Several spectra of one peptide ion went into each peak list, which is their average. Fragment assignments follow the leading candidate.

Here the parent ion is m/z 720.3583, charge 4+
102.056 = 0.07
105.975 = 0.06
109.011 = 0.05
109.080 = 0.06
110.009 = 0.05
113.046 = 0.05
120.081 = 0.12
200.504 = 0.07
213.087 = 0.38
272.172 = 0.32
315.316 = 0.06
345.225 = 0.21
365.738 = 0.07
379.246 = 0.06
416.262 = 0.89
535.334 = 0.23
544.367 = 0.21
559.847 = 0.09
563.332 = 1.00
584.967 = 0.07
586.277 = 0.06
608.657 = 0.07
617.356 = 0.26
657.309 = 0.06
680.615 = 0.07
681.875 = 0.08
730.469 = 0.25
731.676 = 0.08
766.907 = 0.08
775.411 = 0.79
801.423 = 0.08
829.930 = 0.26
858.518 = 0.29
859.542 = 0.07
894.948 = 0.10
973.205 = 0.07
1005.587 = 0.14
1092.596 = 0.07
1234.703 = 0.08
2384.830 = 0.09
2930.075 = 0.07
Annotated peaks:
* 272.17 = y2
* 544.37 = y3
* 730.47 = y5
* 365.74 = y5 2+
* 858.52 = y6
* 1005.59 = y7
* 559.85 = y8 2+
* 617.36 = y9 2+
* 681.88 = y10 2+
* 345.23 = b2
* 416.26 = b3
* 563.33 = b4
* 775.41 = b6
* 766.91 = y12-H3PO4 2+
* 535.33 = a4
* 213.09 = int. PD
* 102.06 = E immonium
* 120.08 = F immonium
Likeliest peptide: [iTRAQ4plex]-SLAFPDLSEGSS[Phospho]TEDLFQSVK[iTRAQ4plex]PR, 40% / [iTRAQ4plex]-SLAFPDLSEGSST[Phospho]EDLFQSVK[iTRAQ4plex]PR, 30% / [iTRAQ4plex]-SLAFPDLS[Phospho]EGSSTEDLFQSVK[iTRAQ4plex]PR, 15% / [iTRAQ4plex]-SLAFPDLSEGS[Phospho]STEDLFQSVK[iTRAQ4plex]PR, 10%
Positional isomers that this scan does not fully resolve.
Source protein: WASH complex subunit 2 (Washc2, Q6PGL7)
Protein positions: 1162-1184

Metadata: Source species: Mus musculus. MS2 fragmentation method: HCD.